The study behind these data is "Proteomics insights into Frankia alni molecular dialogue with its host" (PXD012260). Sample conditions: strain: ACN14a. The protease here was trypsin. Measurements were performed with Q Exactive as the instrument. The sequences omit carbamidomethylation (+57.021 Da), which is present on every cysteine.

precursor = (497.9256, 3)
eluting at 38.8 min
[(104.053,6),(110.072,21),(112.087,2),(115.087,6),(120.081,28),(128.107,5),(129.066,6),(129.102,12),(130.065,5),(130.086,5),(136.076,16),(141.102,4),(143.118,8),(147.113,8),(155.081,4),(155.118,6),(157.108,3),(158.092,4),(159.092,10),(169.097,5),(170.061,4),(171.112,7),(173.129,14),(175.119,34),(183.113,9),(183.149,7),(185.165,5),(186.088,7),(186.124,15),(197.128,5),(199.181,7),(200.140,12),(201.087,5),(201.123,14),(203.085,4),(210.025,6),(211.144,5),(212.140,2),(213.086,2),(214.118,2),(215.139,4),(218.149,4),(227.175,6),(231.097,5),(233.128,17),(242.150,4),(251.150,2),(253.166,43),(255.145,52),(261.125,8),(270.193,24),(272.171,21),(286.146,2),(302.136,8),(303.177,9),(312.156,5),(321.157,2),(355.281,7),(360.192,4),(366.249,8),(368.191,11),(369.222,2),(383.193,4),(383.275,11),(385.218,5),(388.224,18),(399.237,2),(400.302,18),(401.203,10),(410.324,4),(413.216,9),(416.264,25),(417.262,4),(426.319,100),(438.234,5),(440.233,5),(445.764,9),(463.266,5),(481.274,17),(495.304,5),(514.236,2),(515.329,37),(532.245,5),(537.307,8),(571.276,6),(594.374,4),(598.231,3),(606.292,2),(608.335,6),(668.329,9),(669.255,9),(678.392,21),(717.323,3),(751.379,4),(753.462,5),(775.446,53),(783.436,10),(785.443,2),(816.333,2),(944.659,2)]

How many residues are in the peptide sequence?
13 amino acid residues.

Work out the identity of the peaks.
104.053 (imm M); 112.087 (imm R-NH3); 136.076 (imm Y); 157.108 (y1-H2O); 158.092 (y1-NH3); 173.129 (a2); 175.119 (y1); 183.113 (b2-H2O); 201.123 (b2); 302.136 (int(TEA)); 303.177 (y2); 312.156 (b3-H2O); 360.192 (int(PYV)); 383.193 (b4-H2O); 388.224 (y6++); 399.237 (y3-NH3); 401.203 (b4); 416.264 (y3); 514.236 (b5-H2O); 515.329 (y4); 532.245 (b5); 678.392 (y5); 717.323 (b7); 775.446 (y6)

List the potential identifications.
{"VTEAMGQPYVLQR": "99%"}

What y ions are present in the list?
y1, y2, y3, y4, y5 and y6.

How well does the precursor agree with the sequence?
Using the theoretical m/z of 497.9257, one obtains an error of -0.1 ppm.

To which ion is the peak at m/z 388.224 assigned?
Assignment for m/z 388.224: y6++, i.e. the last 6 residues (PYVLQR), charge 2+.